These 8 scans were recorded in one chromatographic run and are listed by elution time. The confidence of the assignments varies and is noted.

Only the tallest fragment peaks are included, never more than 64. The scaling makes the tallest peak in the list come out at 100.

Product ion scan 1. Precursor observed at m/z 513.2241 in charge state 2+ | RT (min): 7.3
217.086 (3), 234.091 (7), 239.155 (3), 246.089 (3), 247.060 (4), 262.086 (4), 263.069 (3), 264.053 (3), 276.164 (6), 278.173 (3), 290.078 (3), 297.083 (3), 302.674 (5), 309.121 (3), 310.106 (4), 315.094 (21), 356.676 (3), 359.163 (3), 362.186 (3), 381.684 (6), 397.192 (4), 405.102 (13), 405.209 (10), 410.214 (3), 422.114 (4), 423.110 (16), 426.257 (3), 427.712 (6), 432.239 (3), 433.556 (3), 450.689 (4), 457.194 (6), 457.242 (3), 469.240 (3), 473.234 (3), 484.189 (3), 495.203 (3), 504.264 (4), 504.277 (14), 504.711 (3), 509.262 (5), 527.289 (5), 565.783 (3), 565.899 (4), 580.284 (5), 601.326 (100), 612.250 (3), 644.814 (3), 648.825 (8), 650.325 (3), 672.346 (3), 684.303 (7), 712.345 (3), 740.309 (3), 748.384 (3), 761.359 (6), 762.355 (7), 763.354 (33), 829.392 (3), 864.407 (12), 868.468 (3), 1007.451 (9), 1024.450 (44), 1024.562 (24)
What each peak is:
234.091	a2
262.086	b2
276.164	y2
405.209	y3
422.114	b3
504.277	y4
601.326	y5
761.359	y6
Best match: C[+57.0215]TC[+57.0215]PVETR as its M+3 isotope
Confidence in the match: 98%
Mods: carbamidomethylation on C1 and carbamidomethylation on C3; Share of listed intensity explained: 30%; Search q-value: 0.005; Protein match: Xaa-Pro aminopeptidase (Amuc_1106, B2UR47); Order taken from the database: C1-T2, T7-R8

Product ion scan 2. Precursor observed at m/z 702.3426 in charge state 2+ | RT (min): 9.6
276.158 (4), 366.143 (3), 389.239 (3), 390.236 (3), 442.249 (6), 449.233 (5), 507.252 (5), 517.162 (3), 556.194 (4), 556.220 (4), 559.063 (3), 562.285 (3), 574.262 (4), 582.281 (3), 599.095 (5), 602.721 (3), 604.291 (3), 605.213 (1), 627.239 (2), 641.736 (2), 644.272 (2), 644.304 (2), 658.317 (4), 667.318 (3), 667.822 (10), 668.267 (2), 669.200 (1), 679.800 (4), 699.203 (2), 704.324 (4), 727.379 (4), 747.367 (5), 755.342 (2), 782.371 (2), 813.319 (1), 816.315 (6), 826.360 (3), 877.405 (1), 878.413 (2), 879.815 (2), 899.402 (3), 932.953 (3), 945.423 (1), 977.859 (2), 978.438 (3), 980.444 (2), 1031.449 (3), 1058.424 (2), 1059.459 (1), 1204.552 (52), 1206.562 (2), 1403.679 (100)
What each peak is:
276.158	y2
389.239	y3
644.272	int. PETMNA
658.317	b6
755.342	b7-NH3
826.360	b8-NH3
877.405	y8
978.438	y9
1204.552	y11
1403.679	parent
Best match: AKPETMNAGDLEK
Confidence in the match: 99%
Mods: none; Share of listed intensity explained: 56%; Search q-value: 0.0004; Protein match: Uncharacterized protein (Amuc_1473, B2UL22); Order taken from the database: A1-K2, P3-E4, N7-D10, E12-K13

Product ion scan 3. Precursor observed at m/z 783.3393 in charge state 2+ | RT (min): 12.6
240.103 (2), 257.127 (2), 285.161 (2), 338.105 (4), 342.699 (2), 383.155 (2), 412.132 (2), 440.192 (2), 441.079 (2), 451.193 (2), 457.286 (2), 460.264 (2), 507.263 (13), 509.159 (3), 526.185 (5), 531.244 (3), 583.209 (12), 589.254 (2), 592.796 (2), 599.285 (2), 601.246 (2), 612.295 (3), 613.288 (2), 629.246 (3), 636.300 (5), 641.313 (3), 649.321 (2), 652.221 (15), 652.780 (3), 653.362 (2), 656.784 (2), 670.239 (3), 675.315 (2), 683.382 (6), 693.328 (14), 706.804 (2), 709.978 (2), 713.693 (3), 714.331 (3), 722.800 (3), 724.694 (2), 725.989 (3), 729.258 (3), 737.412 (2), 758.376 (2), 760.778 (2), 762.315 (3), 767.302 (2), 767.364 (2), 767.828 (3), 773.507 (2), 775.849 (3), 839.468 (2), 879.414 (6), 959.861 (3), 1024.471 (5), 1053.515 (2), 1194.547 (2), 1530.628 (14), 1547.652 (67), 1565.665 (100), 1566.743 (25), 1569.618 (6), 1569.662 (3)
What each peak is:
257.127	b2
507.263	y4
526.185	b5-NH3
583.209	b6-NH3
589.254	y11-NH3++
636.300	y5
670.239	b7-NH3
675.315	y6-H2O
693.328	y6
879.414	y7
1194.547	y11
1565.665	parent
Best match: QQN[+0.9840]GNGSWGEGQFR
Confidence in the match: 85%
Alternative assignments: QQNGN[+0.9840]GSWGEGQFR (5%)
Too few site-determining ions to place the modification firmly.
Mods: deamidation on N3; Share of listed intensity explained: 40%; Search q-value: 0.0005; Protein match: Terpene cyclase/mutase family protein (Amuc_1123, B2UR64); Order taken from the database: G4-S7, G11-R14

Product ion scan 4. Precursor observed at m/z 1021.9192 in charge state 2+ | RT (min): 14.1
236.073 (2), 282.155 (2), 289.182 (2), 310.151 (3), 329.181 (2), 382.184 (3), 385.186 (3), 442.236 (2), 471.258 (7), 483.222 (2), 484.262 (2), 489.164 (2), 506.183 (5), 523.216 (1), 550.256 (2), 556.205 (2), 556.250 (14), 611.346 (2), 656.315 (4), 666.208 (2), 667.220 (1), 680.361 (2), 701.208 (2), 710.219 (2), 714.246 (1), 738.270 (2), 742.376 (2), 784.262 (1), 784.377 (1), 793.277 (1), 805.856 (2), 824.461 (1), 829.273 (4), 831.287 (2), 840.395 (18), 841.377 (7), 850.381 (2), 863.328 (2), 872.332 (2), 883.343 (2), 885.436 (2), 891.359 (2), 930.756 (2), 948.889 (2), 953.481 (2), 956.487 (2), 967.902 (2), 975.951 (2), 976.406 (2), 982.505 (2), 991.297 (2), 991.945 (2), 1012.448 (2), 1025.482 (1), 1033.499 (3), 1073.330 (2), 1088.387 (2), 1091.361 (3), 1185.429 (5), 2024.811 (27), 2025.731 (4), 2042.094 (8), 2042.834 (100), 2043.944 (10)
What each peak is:
385.186	y3
489.164	b4-NH3
506.183	b4
556.250	y5
666.208	b5
829.273	b6
840.395	y8
891.359	y15++
953.481	y9
1073.330	b8-NH3
1185.429	b9-H2O
2042.834	parent
Best match: FNEDC[+57.0215]YC[+57.0215]TIGQVGNTQH
Confidence in the match: 99%
Mods: carbamidomethylation on C5 and carbamidomethylation on C7; Share of listed intensity explained: 51%; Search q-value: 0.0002; Protein match: Large ribosomal subunit protein uL2 (rplB, B2UMT7); Order taken from the database: F1-N2, E3-D4, C7-T8, G10-V12, G13-N14, T15-H17

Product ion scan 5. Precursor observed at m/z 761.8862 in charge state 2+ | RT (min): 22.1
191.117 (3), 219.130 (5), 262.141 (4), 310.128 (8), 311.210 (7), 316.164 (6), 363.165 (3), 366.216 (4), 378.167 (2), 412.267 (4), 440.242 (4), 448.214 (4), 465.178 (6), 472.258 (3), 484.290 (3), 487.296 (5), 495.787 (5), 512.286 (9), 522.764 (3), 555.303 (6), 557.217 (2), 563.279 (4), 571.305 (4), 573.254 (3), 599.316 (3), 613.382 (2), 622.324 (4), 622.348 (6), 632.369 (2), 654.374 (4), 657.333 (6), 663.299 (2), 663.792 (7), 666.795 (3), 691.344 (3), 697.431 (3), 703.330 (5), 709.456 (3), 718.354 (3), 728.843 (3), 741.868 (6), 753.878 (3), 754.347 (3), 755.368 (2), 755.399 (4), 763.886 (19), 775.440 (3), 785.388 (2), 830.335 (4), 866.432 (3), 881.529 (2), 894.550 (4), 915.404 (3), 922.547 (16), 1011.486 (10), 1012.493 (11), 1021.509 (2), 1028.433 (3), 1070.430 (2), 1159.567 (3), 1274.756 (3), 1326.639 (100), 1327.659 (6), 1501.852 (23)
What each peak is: none
Best match: no peptide assigned

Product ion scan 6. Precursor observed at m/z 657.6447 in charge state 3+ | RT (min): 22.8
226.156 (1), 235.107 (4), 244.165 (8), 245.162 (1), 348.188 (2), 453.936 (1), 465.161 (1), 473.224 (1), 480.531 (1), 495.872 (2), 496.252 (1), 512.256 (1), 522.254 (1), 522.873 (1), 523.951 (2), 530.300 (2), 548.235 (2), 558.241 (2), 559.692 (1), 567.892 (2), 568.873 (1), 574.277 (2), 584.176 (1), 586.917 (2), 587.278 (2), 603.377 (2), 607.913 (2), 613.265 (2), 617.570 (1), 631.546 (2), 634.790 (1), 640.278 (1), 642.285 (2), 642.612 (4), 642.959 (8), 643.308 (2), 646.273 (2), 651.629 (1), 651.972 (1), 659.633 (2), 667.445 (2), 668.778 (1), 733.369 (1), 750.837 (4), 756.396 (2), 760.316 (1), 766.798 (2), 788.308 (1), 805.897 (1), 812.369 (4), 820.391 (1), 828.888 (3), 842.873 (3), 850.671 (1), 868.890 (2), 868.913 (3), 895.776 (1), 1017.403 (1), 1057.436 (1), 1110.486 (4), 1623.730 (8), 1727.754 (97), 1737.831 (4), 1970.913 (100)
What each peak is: none
Best match: none found

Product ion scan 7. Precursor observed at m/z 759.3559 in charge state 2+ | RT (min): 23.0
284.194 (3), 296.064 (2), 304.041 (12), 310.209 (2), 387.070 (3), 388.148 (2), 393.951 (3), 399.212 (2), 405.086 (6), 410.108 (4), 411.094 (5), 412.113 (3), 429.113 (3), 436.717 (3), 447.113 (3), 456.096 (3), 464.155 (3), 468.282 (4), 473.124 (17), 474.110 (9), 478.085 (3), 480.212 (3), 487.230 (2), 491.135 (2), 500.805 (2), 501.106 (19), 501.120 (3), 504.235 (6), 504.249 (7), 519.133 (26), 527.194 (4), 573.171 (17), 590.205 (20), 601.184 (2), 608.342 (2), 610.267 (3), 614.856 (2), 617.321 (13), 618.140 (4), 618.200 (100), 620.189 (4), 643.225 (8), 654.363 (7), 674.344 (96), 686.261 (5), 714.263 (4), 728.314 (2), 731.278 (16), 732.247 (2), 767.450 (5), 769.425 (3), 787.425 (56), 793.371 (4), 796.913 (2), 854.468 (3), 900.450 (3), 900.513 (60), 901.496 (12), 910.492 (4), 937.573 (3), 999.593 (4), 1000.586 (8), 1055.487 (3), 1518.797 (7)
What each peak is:
284.194	int. LLG
304.041	b2
405.086	b3
491.135	a4
501.120	b4-H2O
504.235	y4
519.133	b4
590.205	a5
601.184	b5-NH3
617.321	y5
618.200	b5
674.344	y6
714.263	b6-NH3
731.278	b6
769.425	y7-H2O
787.425	y7
900.513	y8
999.593	y9
Best match: C[+39.9949]C[+57.0215]TNVLLGIEEAR
Confidence in the match: 90%
Mods: cyclised carbamidomethylation on C1 and carbamidomethylation on C2; Share of listed intensity explained: 66%; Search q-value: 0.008; Protein match: UDP-N-acetylglucosamine--N-acetylmuramyl-(pentapeptide) pyrophosphoryl-undecaprenol N-acetylglucosamine transferase (murG, B2UPW1); Order taken from the database: C1-C2, E10-R13

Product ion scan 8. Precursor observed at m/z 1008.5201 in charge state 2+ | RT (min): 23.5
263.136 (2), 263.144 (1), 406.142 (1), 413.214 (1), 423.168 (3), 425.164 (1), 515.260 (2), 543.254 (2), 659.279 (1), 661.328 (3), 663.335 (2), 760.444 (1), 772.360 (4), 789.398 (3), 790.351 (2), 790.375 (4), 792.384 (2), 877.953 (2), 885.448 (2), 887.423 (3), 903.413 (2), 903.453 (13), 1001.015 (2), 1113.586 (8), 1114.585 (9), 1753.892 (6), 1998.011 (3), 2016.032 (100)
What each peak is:
263.136	y2
413.214	b5
423.168	y3
543.254	b6-NH3
661.328	b7
772.360	b8-H2O
789.398	y6
790.375	b8
885.448	b9-H2O
903.453	b9
1113.586	b11
1114.585	b11 M+1
1753.892	b16
2016.032	parent
Best match: LGGANFTEIPINRPIC[+57.0215]PF
Confidence in the match: 90%
Mods: carbamidomethylation on C16; Share of listed intensity explained: 86%; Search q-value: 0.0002; Protein match: Catalase (Amuc_2070, B2UPA8); Order taken from the database: L1-N5, F6-T7, P10-I11, R13-I15, P17-F18

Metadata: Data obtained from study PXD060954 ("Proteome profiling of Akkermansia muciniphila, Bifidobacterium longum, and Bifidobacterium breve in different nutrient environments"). The sample material stems from Akkermansia muciniphila ATCC BAA-835. Sample conditions: strain: ATCC BAA-835; treatment: monoculture; medium: BHI base medium; material: cell pellet; time: 24 h. The digesting enzyme was trypsin. These spectra were measured on timsTOF Pro.